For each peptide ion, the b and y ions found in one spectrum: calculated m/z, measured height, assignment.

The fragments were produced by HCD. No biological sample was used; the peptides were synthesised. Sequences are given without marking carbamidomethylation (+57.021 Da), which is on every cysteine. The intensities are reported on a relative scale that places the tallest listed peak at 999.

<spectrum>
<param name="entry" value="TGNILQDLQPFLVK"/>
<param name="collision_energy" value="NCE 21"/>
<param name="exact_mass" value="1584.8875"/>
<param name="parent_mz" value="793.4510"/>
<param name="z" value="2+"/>
<productMz>147.113 159.076 246.181 273.119 359.265 386.203 499.287 506.334 544.311 600.853 603.386 627.346 657.395 714.417 731.445 742.373 742.927 844.529 855.457 959.556 983.516 1080.568 1087.615 1200.699 1227.637 1313.783 1340.721 1439.789</productMz>
<h>213 17 265 424 118 558 449 25 7 35 999 209 33 112 270 140 12 176 140 453 368 8 687 638 47 67 100 103</h>
<ion>"y_1" "b_2" "y_2" "b_3" "y_3" "b_4" "b_5" "y_4" "y_9²⁺" "y_10²⁺" "y_5" "b_6" "y_11²⁺" "y_12²⁺" "y_6" "b_7" "y_13²⁺" "y_7" "b_8" "y_8" "b_9" "b_10" "y_9" "y_10" "b_11" "y_11" "b_12" "b_13"</ion>
</spectrum>

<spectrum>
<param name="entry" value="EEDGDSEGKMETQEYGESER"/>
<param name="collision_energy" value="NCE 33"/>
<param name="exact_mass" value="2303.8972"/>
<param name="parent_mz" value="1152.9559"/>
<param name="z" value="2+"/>
<productMz>175.119 391.194 577.258 633.200 740.321 743.828 772.338 869.364 880.376 966.400 997.422 1023.913 1088.435 1098.470 1207.442 1227.512 1358.553</productMz>
<h>142 302 731 99 639 119 178 344 694 999 517 382 105 701 144 486 935</h>
<ion>"y_1" "y_3" "y_5" "b_6" "y_6" "y_12²⁺" "y_13²⁺" "y_7" "y_15²⁺" "y_17²⁺" "y_8" "y_18²⁺" "y_19²⁺" "y_9" "b_11" "y_10" "y_11"</ion>
</spectrum>

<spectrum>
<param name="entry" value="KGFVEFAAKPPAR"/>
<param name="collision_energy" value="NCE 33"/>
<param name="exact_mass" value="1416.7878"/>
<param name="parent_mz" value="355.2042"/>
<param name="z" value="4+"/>
<productMz>172.108 175.119 186.124 220.634 246.156 281.155 284.682 286.505 320.200 333.192 343.209 354.689 355.719 415.233 429.253 432.261 440.262 493.775 561.303 568.357 639.394 708.372 710.431 850.446</productMz>
<h>7 224 32 124 19 4 75 4 23 108 135 26 121 11 57 188 999 3 52 79 59 5 21 3</h>
<ion>"y_3²⁺" "y_1" "b_2" "y_4²⁺" "y_2" "b_5²⁺" "y_5²⁺" "y_8³⁺" "y_6²⁺" "b_3" "y_3" "b_6²⁺" "y_7²⁺" "b_12³⁺" "y_8²⁺" "b_4" "y_4" "y_9²⁺" "b_5" "y_5" "y_6" "b_6" "y_7" "b_8"</ion>
</spectrum>

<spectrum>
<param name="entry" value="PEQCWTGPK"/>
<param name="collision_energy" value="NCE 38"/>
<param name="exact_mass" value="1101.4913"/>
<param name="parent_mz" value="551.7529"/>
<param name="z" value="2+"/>
<productMz>147.113 227.103 244.166 301.187 355.161 402.235 588.314 748.345 876.403 1005.446</productMz>
<h>999 646 424 449 142 307 276 445 405 491</h>
<ion>"y_1" "b_2" "y_2" "y_3" "b_3" "y_4" "y_5" "y_6" "y_7" "y_8"</ion>
</spectrum>

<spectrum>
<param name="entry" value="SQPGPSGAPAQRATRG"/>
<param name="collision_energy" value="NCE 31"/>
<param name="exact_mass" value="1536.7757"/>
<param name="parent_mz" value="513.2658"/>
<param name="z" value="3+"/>
<productMz>216.098 313.151 370.172 404.225 428.741 464.260 467.225 492.770 536.286 584.813 613.323 653.829 661.850 856.475</productMz>
<h>160 5 6 3 20 10 7 56 61 197 269 26 999 2</h>
<ion>"b_2" "b_3" "b_4" "y_4" "y_8²⁺" "y_9²⁺" "b_5" "y_10²⁺" "y_11²⁺" "y_12²⁺" "y_13²⁺" "b_14²⁺" "y_14²⁺" "y_8"</ion>
</spectrum>

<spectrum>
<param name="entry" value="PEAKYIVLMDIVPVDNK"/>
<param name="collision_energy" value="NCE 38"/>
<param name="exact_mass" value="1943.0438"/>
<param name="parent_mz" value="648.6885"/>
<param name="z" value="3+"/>
<productMz>147.113 227.103 261.156 286.656 298.140 351.695 376.183 401.229 426.235 457.771 475.251 572.304 572.308 580.805 589.298 671.372 702.382 784.456 801.451 899.476 899.483 914.535 1030.524 1045.575 1160.602</productMz>
<h>125 159 260 93 98 25 219 35 76 42 57 999 999 115 126 188 176 74 173 84 84 66 66 29 54</h>
<ion>"y_1" "b_2" "y_2" "y_5²⁺" "b_3" "b_6²⁺" "y_3" "b_7²⁺" "b_4" "b_8²⁺" "y_4" "y_5" "y_10²⁺" "b_10²⁺" "b_5" "y_6" "b_6" "y_7" "b_7" "b_16²⁺" "y_8" "b_8" "y_9" "b_9" "b_10"</ion>
</spectrum>

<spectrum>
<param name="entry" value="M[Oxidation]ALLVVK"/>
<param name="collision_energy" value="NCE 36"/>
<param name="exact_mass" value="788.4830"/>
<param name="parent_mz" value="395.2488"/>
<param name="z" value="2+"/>
<productMz>147.113 219.080 246.181 332.164 345.250 445.248 458.334 544.316 571.418 642.455</productMz>
<h>999 272 813 328 283 53 283 4 92 52</h>
<ion>"y_1" "b_2" "y_2" "b_3" "y_3" "b_4" "y_4" "b_5" "y_5" "y_6"</ion>
</spectrum>

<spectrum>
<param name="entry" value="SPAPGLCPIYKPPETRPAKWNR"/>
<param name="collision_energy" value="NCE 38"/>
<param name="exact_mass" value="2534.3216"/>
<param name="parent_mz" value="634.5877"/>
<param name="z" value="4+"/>
<productMz>175.119 185.092 256.129 418.895 451.246 514.791 618.344 627.839 671.688 676.365 683.318 728.390 740.413 760.741 771.426 784.420 821.944 878.486 927.013 927.527 1007.028 1351.723</productMz>
<h>230 754 259 26 122 263 77 222 41 999 41 34 225 122 98 43 378 96 714 751 95 47</h>
<ion>"y_1" "b_2" "b_3" "y_10³⁺" "y_11³⁺" "y_8²⁺" "y_15³⁺" "y_10²⁺" "y_16³⁺" "y_11²⁺" "b_7" "y_18³⁺" "y_12²⁺" "y_19³⁺" "y_6" "y_20³⁺" "y_13²⁺" "y_14²⁺" "y_15²⁺" "y_7" "y_16²⁺" "y_11"</ion>
</spectrum>

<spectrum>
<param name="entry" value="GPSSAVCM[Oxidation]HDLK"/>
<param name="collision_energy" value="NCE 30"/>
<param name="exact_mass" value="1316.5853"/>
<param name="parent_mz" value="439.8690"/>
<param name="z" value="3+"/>
<productMz>147.113 155.081 242.114 260.197 375.224 410.178 459.712 495.231 512.283 538.747 582.263 819.349 918.417 989.454</productMz>
<h>799 753 179 999 169 231 363 342 224 353 714 550 250 115</h>
<ion>"y_1" "b_2" "b_3" "y_2" "y_3" "y_6²⁺" "y_7²⁺" "y_8²⁺" "y_4" "y_9²⁺" "y_10²⁺" "y_6" "y_7" "y_8"</ion>
</spectrum>

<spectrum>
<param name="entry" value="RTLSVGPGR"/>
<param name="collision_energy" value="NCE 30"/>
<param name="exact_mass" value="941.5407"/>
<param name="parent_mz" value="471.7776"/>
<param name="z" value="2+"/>
<productMz>175.119 258.156 307.685 329.193 371.240 386.215 458.272 485.283 557.341 572.315 614.362 685.399 768.436 786.447</productMz>
<h>574 36 30 90 104 205 190 161 399 272 845 442 616 999</h>
<ion>"y_1" "b_2" "b_6²⁺" "y_3" "b_3" "y_4" "b_4" "y_5" "b_5" "y_6" "b_6" "y_7" "b_8" "y_8"</ion>
</spectrum>

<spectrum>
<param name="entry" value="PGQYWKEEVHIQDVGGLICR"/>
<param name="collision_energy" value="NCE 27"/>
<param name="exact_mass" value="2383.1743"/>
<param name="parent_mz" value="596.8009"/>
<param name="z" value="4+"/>
<productMz>155.081 175.119 283.140 335.150 445.214 448.234 499.249 499.261 537.591 565.803 589.621 618.339 627.799 675.361 683.867 748.370 748.388 763.048 774.429 805.884 812.909 855.418 883.928 889.456 912.439 968.981 969.996 1017.515</productMz>
<h>93 115 134 306 80 715 234 234 699 83 120 328 239 999 115 92 92 258 153 699 180 242 170 169 348 148 122 123</h>
<ion>"b_2" "y_1" "b_3" "y_2" "b_7²⁺" "y_3" "b_12³⁺" "y_13³⁺" "b_13³⁺" "y_10²⁺" "b_15³⁺" "y_5" "b_10²⁺" "y_6" "y_12²⁺" "b_12²⁺" "y_13²⁺" "y_19³⁺" "y_7" "b_13²⁺" "y_14²⁺" "b_14²⁺" "b_15²⁺" "y_8" "b_16²⁺" "b_17²⁺" "y_16²⁺" "y_9"</ion>
</spectrum>

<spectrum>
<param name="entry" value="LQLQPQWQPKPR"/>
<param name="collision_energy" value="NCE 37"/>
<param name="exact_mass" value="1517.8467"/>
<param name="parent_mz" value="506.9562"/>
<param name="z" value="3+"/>
<productMz>175.119 242.150 249.163 272.172 355.234 400.267 470.262 497.319 518.788 625.378 811.457 939.516 1036.569</productMz>
<h>94 796 74 253 75 46 54 999 572 236 648 180 847</h>
<ion>"y_1" "b_2" "y_4²⁺" "y_2" "b_3" "y_3" "y_7²⁺" "y_4" "y_8²⁺" "y_5" "y_6" "y_7" "y_8"</ion>
</spectrum>